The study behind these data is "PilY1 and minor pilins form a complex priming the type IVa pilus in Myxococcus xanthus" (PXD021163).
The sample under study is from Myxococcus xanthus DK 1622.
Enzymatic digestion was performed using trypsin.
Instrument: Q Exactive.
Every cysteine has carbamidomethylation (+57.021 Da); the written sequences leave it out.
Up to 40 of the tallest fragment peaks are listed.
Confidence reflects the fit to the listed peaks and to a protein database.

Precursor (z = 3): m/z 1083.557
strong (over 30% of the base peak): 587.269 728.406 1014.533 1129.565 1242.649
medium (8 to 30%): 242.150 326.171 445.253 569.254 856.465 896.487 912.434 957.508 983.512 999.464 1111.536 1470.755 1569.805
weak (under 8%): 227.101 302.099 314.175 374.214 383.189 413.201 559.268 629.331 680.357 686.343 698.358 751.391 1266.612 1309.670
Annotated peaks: {"374.214": "y3+ +AQR", "445.253": "y4+ +A", "728.406": "y7+ +PSV", "856.465": "y8+ +Q", "957.508": "y9+ +T", "1014.533": "y10+ +G", "587.269": "b6+", "912.434": "b9+ +PEV", "999.464": "b10+ +S", "1266.612": "b13+ +PLG", "383.189": "b4-H2O+", "569.254": "b6-H2O+", "227.101": "internal EP", "242.150": "internal VAA", "302.099": "internal DGE", "326.171": "internal PEV", "413.201": "internal PEVS", "629.331": "internal PFAVVD"}
Sequence: ALTDGEPEVSPLGPFAVVDILNGTQPSVAAQR 90%
PTMs: none | Elemental formula: C143H230N38O48 | Backbone bonds with an ion: 10 of 31 | Precursor neutral mass: 3247.649 Da | Residues the ladder does not order: A1-E6, P7-V9, P11-G13, P14-N22, P26-V28, A30-R32